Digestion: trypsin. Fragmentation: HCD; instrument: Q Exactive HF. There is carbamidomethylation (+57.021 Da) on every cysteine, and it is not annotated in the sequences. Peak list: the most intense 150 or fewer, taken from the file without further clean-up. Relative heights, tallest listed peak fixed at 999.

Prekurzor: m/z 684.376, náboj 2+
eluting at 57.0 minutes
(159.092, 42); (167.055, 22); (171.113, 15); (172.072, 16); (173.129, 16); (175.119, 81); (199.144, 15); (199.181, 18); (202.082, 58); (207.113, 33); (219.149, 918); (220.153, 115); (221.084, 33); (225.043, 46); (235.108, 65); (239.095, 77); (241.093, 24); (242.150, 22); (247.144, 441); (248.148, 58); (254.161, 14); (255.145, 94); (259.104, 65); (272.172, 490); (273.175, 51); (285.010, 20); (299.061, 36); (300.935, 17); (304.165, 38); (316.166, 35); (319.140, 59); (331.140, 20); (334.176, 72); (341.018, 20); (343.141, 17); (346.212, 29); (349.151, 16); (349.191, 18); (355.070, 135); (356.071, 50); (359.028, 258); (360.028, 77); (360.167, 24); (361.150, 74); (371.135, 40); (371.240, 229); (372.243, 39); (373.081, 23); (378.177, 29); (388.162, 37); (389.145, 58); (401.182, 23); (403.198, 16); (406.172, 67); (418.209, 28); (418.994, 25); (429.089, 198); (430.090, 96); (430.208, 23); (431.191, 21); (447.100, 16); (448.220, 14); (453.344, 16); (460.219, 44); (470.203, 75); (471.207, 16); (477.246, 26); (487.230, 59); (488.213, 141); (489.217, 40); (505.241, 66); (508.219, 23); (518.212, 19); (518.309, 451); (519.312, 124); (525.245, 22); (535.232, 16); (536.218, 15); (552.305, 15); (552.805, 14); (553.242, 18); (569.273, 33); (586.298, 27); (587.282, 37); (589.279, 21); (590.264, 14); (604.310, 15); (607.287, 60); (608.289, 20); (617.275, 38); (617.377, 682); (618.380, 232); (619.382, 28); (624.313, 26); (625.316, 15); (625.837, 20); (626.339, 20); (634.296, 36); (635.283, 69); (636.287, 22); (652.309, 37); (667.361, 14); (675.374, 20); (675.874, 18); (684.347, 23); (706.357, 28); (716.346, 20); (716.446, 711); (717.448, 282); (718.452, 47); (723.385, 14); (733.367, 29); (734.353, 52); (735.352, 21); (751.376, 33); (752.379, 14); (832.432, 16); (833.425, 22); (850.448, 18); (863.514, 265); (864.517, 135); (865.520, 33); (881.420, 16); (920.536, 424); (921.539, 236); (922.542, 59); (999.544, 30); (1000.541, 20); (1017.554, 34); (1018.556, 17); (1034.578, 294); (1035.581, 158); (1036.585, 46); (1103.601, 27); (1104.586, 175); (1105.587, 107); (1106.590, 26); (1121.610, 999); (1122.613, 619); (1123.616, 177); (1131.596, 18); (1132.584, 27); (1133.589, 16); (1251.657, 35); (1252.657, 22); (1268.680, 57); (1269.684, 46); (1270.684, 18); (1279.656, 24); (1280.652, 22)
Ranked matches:
1. VFSNGFVVFVPR 99%
Chemical formula: C67H98N16O15
Calculated mass: 1366.7398 Da
Share of listed intensity explained: 82%
Cleavages seen: 11 of 11
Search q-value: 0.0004
Order not shown by the fragments: none
Assignments: 1121.610 -> y10; 219.149 -> a2; 716.446 -> y6; 617.377 -> y5; 1122.613 -> y10 isotope; 272.172 -> y2; 518.309 -> y4; 247.144 -> b2; 920.536 -> y8; 1034.578 -> y9; 717.448 -> y6 isotope; 863.514 -> y7; 921.539 -> y8 isotope; 618.380 -> y5 isotope; 371.240 -> y3; 1123.616 -> y10 2nd isotope; 1104.586 -> y10-17; 1035.581 -> y9 isotope; 488.213 -> b5-17; 864.517 -> y7 isotope; 519.312 -> y4 isotope; 220.153 -> a2 isotope; 1105.587 -> y10-17 isotope; 255.145 -> y2-17; 175.119 -> y1; 334.176 -> b3; 635.283 -> b6-17; 406.172 -> internal FSNG; 505.241 -> b5; 259.104 -> internal SNG; 235.108 -> internal FS; 487.230 -> b5-18; 319.140 -> internal NGF; 922.542 -> y8 2nd isotope; 248.148 -> b2 isotope; 202.082 -> internal SN; 1268.680 -> y11; 734.353 -> b7-17; 273.175 -> y2 isotope; 718.452 -> y6 2nd isotope; 1036.585 -> y9 2nd isotope; 1269.684 -> y11 isotope; 489.217 -> b5-17 isotope; 372.243 -> y3 isotope; 304.165 -> internal GFV; 652.309 -> b6; 634.296 -> b6-18; 1251.657 -> y11-17; 316.166 -> b3-18; 1017.554 -> y9-17; 207.113 -> internal FS-28; 751.376 -> b7; 865.520 -> y7 2nd isotope; 346.212 -> internal FVV; 733.367 -> b7-18; 418.209 -> internal NGFV; 619.382 -> y5 2nd isotope; 1103.601 -> y10-18; 1106.590 -> y10-17 2nd isotope; 624.313 -> a6; 477.246 -> a5; 241.093 -> internal SNG-18; 430.208 -> b4-18; 636.287 -> b6-17 isotope; 1252.657 -> y11-17 isotope; 833.425 -> b8-17; 735.352 -> b7-17 isotope; 431.191 -> b4-17; 626.339 -> y11-18^2+ isotope; 331.140 -> internal FSN-18; 625.837 -> y11-18^2+; 675.374 -> prec-18^2+; 1270.684 -> y11 2nd isotope; 850.448 -> b8; 675.874 -> prec-18^2+ isotope; 1018.556 -> y9-17 isotope; 172.072 -> internal NG; 349.151 -> internal FSN; 832.432 -> b8-18; 199.144 -> internal VV; 552.305 -> y10-18^2+; 625.316 -> a6 isotope; 552.805 -> y10-18^2+ isotope; 752.379 -> b7 isotope; 448.220 -> b4; 723.385 -> a7; 254.161 -> y2-18